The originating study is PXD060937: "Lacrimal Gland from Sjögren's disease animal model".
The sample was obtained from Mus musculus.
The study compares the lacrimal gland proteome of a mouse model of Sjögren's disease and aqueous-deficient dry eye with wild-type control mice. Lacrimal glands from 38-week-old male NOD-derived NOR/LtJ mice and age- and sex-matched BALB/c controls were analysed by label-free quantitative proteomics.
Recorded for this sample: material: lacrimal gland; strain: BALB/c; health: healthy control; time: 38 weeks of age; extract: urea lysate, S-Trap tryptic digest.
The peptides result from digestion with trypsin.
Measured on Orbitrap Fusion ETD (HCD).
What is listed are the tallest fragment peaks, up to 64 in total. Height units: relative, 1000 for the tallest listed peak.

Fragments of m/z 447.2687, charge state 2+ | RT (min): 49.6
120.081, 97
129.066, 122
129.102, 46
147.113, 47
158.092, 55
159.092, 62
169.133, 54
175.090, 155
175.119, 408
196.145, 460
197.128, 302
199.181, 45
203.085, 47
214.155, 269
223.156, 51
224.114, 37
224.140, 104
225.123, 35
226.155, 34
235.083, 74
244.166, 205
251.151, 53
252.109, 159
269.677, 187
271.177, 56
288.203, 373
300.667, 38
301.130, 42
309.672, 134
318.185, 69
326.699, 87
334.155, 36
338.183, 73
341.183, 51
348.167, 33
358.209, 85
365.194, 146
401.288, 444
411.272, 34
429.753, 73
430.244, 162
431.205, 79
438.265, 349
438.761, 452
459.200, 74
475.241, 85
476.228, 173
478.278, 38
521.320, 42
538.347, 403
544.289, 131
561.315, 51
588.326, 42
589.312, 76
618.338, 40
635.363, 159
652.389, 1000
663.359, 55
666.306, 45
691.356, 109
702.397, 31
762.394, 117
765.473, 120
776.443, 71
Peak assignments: y1+ 175.119; y2+ 288.203; y3+ 401.288; y4+ 538.347; y4++ 269.677; y5+ 652.389; y5++ 326.699; y6+ 765.473; y1-NH3+ 158.092; y2-NH3+ 271.177; y4-NH3+ 521.320; y5-NH3+ 635.363; y5-NH3++ 318.185; b2-H2O+ 224.140; b2-NH3+ 225.123; b3-H2O+ 338.183; b4-H2O+ 475.241; b4-NH3+ 476.228; b5-H2O+ 588.326; b5-NH3+ 589.312; b6-NH3+ 702.397; a2+ 214.155; prec-H2O++ 438.265; prec-NH3++ 438.761; internal-HI-CO 223.156; internal-NH-CO 224.114; internal-HI 251.151; internal-NH 252.109; internal-INH 365.194; internal-INHI 478.278
What it could be:
1. QINHILR, 99%
PTMs: none
Chemical formula: C39H68N14O10
Theoretical neutral mass: 892.5243 Da
Bonds covered: 6 of 6
Protein match: Prominin-2 (Prom2, Q3UUY6)
Location: 719-725
Precursor neutral mass: 892.523 Da
Cleavage: one end was not made by the enzyme